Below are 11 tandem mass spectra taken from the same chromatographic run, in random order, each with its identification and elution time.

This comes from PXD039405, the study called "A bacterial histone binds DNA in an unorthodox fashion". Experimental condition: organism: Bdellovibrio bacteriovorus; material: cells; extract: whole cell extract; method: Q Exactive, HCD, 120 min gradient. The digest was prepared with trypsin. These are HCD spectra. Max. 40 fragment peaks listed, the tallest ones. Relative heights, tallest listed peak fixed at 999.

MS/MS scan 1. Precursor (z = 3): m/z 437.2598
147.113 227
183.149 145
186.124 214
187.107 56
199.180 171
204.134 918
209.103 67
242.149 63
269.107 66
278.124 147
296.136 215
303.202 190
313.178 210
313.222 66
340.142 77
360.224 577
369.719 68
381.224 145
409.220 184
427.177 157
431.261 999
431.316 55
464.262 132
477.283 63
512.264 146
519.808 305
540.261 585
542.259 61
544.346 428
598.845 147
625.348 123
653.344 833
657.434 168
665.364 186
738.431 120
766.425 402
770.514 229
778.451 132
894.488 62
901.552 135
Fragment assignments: 147.113: y1 +K | 204.134: y2 +G | 303.202: y3 +V | 360.224: y4 +G | 431.261: y5 +A | 544.346: y6 +L | 657.434: y7 +L | 770.514: y8 +L | 901.552: y9 +M | 519.808: y10(2+) +H | 598.845: y12(2+) +SA | 409.220: b4 | 540.261: b5 +M | 653.344: b6 +L | 766.425: b7 +L | 186.124: y2-18 | 187.107: y2-17 | 381.224: a4 | 512.264: a5 | 625.348: a6 | 738.431: a7 | 209.103: int. AH | 242.149: int. LAG | 269.107: int. HM | 278.124: int. SAH-18 | 296.136: int. SAH | 340.142: int. AHM | 427.177: int. SAHM
Top candidate: LSAHMLLLAGVGK
Match probability: 0.99
Runners-up: n/a
Eluted at 97.1 min

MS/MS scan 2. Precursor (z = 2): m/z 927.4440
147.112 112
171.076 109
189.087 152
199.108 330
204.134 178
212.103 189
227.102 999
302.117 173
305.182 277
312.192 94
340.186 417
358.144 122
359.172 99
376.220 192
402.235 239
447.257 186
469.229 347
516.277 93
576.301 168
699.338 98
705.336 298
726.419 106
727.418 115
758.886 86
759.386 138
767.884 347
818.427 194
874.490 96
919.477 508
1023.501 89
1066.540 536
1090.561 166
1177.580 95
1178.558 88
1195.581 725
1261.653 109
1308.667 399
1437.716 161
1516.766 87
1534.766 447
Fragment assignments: 147.112: y1 +K | 204.134: y2 +G | 305.182: y3 +T | 376.220: y4 +A | 447.257: y5 +A | 576.301: y6 +E | 705.336: y7 +E | 818.427: y8 +I | 919.477: y9 +T | 1066.540: y10 +F | 1195.581: y11 +E | 1308.667: y12 +I | 1437.716: y13 +E | 1534.766: y14 +P | 767.884: y14(2+) | 189.087: b2 +ST | 1177.580: y11-18 | 1178.558: y11-17 | 1516.766: y14-18 | 758.886: y14-18(2+) | 171.076: b2-18 | 302.117: b3-18 | 199.108: int. PE-28 | 227.102: int. PE | 340.186: int. PEI | 358.144: int. MPE | 469.229: int. PEIE | 759.386: y14-18(2+) iso1
Top candidate: STMPEIEFTIEEAATGK
Match probability: 0.99
Runners-up: n/a
Eluted at 127.9 min

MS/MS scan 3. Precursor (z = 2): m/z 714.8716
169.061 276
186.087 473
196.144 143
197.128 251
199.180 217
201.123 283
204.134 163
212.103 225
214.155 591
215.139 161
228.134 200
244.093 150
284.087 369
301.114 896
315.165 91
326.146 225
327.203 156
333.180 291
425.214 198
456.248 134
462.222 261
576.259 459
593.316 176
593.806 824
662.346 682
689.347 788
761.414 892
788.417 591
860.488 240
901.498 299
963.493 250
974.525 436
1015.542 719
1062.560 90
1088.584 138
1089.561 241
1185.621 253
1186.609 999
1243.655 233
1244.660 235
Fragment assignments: 204.134: y2 +GK | 333.180: y3 +E | 462.222: y4 +E | 576.259: y5 +N | 689.347: y6 +L | 788.417: y7 +V | 901.498: y8 +L | 1015.542: y9 +N | 1243.655: y11 +DI | 186.087: b2 +GQ | 301.114: b3 +D | 315.165: y3-18 | 169.061: b2-17 | 284.087: b3-17 | 228.134: int. IN | 244.093: int. QD | 327.203: int. NLV | 456.248: int. DINL | 1244.660: y11 iso1
Top candidate: GQDINLVLNEEGK
Match probability: 0.99
Runners-up: n/a
Eluted at 91.9 min

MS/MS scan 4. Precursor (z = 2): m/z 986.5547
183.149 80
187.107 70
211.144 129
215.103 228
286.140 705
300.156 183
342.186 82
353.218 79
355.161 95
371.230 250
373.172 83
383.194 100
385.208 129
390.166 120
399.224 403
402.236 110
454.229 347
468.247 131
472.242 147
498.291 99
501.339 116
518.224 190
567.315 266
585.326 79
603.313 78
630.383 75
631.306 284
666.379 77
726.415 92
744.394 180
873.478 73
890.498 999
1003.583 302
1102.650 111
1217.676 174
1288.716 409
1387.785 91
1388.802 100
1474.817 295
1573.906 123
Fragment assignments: 501.339: y4 | 630.383: y5 +E | 890.498: y7 +PY | 1003.583: y8 +I | 1102.650: y9 +V | 1217.676: y10 +D | 1288.716: y11 +A | 1387.785: y12 +V | 1474.817: y13 +S | 215.103: b2 +VD | 286.140: b3 +A | 399.224: b4 +I | 498.291: b5 +V | 585.326: b6 +S | 873.478: y7-17 | 567.315: b6-18 | 666.379: b7-18 | 187.107: a2 | 371.230: a4 | 183.149: int. IP-28 | 211.144: int. IP | 300.156: int. DAI | 373.172: int. SVAD | 385.208: int. VADV | 390.166: int. PYE | 518.224: int. PYEQ | 631.306: int. PYEQL | 744.394: int. PYEQLI
Top candidate: VDAIVSVADVIPYEQLIK
Match probability: 0.99
Runners-up: n/a
Eluted at 136.4 min

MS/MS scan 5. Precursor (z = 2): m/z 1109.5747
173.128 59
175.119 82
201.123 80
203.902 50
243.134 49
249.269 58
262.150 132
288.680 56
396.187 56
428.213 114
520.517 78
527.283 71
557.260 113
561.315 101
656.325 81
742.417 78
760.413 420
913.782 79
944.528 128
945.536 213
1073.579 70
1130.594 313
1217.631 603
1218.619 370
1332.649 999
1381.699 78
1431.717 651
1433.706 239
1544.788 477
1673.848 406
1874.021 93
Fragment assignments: 175.119: y1 +R | 262.150: y2 +S | 561.315: y4 +WL | 760.413: y6 +AQ | 944.528: y8 +AI | 1073.579: y9 +E | 1130.594: y10 +G | 1217.631: y11 +S | 1332.649: y12 +D | 1431.717: y13 +V | 1544.788: y14 +L | 1673.848: y15 +E | 201.123: b2 +VT | 527.283: b6-18 | 656.325: b7-18 | 173.128: a2 | 243.134: int. IE
Top candidate: VTGSSIELVDSGEAIAQWLSR
Match probability: 0.99
Runners-up: n/a
Eluted at 137.8 min

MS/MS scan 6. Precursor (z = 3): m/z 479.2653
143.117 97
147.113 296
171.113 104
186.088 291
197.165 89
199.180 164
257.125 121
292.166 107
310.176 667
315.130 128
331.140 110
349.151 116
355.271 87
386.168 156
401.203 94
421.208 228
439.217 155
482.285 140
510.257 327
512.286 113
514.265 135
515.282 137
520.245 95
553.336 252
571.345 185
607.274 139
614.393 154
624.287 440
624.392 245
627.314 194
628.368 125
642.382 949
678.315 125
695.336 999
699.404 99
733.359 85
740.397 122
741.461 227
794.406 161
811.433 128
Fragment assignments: 147.113: y1 +K | 310.176: y2 +Y | 439.217: y3 +E | 510.257: y4 +A | 695.336: y6 +AN | 794.406: y7 +V | 355.271: b3 +KLI | 571.345: b5 +ES | 642.382: b6 +A | 292.166: y2-18 | 421.208: y3-18 | 607.274: y5-17 | 678.315: y6-17 | 553.336: b5-18 | 143.117: int. AV-28 | 171.113: int. AV | 186.088: int. AN | 257.125: int. ANA | 315.130: int. NAE | 386.168: int. ANAE | 401.203: int. IESA
Top candidate: KLIESAVANAEYK
Match probability: 0.99
Runners-up: n/a
Eluted at 62.7 min

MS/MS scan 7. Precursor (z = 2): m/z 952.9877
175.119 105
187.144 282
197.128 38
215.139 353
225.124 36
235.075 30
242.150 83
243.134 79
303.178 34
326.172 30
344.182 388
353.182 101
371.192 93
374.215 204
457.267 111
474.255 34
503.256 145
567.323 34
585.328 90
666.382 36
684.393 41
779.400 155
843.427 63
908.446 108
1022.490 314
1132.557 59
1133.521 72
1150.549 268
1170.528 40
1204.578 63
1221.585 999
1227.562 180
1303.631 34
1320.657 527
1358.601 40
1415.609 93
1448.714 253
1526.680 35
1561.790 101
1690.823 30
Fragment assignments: 175.119: y1 +R | 303.178: y2 +Q | 374.215: y3 +A | 503.256: y4 +E | 779.400: y6 +YL | 908.446: y7 +E | 1022.490: y8 +N | 1150.549: y9 +Q | 1221.585: y10 +A | 1320.657: y11 +V | 1448.714: y12 +Q | 1561.790: y13 +L | 215.139: b2 +TL | 344.182: b3 +E | 457.267: b4 +L | 585.328: b5 +Q | 684.393: b6 +V | 1133.521: y9-17 | 1303.631: y11-17 | 197.128: b2-18 | 326.172: b3-18 | 666.382: b6-18 | 187.144: a2 | 225.124: int. LE-18 | 242.150: int. LQ | 243.134: int. LE | 353.182: int. ELQ-18 | 371.192: int. ELQ
Top candidate: TLELQVAQNEYLEAQR
Match probability: 0.99
Runners-up: n/a
Eluted at 109.6 min

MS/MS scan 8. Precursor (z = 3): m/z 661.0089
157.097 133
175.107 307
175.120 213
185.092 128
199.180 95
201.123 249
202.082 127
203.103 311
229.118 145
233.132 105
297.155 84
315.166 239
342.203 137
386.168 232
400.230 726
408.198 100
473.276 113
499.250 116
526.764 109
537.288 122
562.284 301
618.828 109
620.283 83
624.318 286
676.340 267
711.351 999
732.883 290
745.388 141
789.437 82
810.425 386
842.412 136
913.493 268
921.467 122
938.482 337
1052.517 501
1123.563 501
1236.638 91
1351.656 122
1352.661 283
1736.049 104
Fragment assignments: 175.120: y1 +R | 400.230: y3 +PQ | 537.288: y4 +H | 624.318: y5 +S | 711.351: y6 +S | 810.425: y7 +V | 938.482: y8 +Q | 1052.517: y9 +N | 526.764: y9(2+) | 1123.563: y10 +A | 562.284: y10(2+) | 1236.638: y11 +L | 618.828: y11(2+) | 1351.656: y12 +D | 676.340: y12(2+) | 732.883: y13(2+) +I | 789.437: y14(2+) +L | 203.103: b2 +TT | 921.467: y8-17 | 185.092: b2-18 | 386.168: b4-18 | 499.250: b5-18 | 175.107: a2 | 201.123: int. SL | 202.082: int. NS | 229.118: int. ID | 297.155: int. NSL-18 | 315.166: int. NSL | 342.203: int. LID
Top candidate: TTNSLIDLANQVSSHPQR
Match probability: 0.99
Runners-up: n/a
Eluted at 99.8 min

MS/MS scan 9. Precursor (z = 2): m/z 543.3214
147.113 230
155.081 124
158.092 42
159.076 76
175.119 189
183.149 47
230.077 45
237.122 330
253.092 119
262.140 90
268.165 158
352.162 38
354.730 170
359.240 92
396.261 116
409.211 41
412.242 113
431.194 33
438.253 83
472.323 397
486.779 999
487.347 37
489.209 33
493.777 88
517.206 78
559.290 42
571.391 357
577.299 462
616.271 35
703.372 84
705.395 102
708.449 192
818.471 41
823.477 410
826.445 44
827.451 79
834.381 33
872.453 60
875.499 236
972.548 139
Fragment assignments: 147.113: y1 +K | 262.140: y2 +D | 409.211: y3 +F | 577.299: y5 +PA | 705.395: y6 +K | 818.471: y7 +L | 875.499: y8 +G | 438.253: y8(2+) | 972.548: y9 +P | 486.779: y9(2+) | 268.165: b3 +IPG | 559.290: y5-18 | 183.149: a2 | 155.081: int. PG | 396.261: int. PGLK | 431.194: int. PAFD
Top candidate: IPGLKPAFDK
Match probability: 0.99
Runners-up: n/a
Further peaks fit a co-eluting peptide: TYDHVLALR (2+), giving 175.119: y1 | 359.240: y3 | 472.323: y4 | 517.206: b4 | 571.391: y5 | 616.271: b5 | 708.449: y6 | 823.477: y7
Eluted at 67.6 min

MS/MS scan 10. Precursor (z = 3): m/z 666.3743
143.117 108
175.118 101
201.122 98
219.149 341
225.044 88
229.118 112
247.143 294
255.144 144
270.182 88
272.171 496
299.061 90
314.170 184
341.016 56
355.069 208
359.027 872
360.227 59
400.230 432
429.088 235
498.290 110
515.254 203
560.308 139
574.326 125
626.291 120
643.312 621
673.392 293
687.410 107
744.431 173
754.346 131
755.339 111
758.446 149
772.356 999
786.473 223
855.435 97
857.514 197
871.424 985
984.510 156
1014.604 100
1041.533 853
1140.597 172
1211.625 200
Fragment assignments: 175.118: y1 +R | 272.171: y2 +P | 400.230: y3 +Q | 515.254: y4 +D | 643.312: y5 +Q | 772.356: y6 +E | 871.424: y7 +V | 984.510: y8 +I | 1041.533: y9 +G | 1140.597: y10 +V | 1211.625: y11 +A | 247.143: b2 +VF | 360.227: b3 +L | 560.308: b5 +EA | 673.392: b6 +L | 786.473: b7 +L | 857.514: b8 +A | 255.144: y2-17 | 626.291: y5-17 | 754.346: y6-18 | 219.149: a2 | 201.122: int. VE-28 | 229.118: int. VE | 270.182: int. VGI | 314.170: int. LEA
Top candidate: VFLEALLAVGIVEQDQPR
Match probability: 0.99
Runners-up: n/a
Eluted at 140.0 min

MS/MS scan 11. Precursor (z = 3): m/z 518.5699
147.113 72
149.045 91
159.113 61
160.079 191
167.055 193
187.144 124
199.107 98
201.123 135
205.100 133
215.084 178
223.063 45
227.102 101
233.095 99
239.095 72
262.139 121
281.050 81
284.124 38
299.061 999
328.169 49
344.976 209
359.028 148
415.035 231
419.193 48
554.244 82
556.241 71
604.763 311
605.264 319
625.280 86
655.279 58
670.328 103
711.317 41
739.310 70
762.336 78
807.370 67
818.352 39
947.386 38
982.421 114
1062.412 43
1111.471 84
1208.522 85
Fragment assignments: 147.113: y1 +K | 262.139: y2 +D | 554.244: y4 +YE | 625.280: y5 +A | 762.336: y6 +H | 982.421: y8 +GY | 1111.471: y9 +E | 556.241: y9(2+) | 1208.522: y10 +P | 604.763: y10(2+) | 233.095: b2 +MT | 215.084: b2-18 | 328.169: b3-18 | 205.100: a2 | 284.124: int. PEG | 655.279: int. PEGYHA | 605.264: y10(2+) iso1
Top candidate: MTLPEGYHAYEDK
Match probability: 0.99
Runners-up: n/a
Eluted at 73.0 min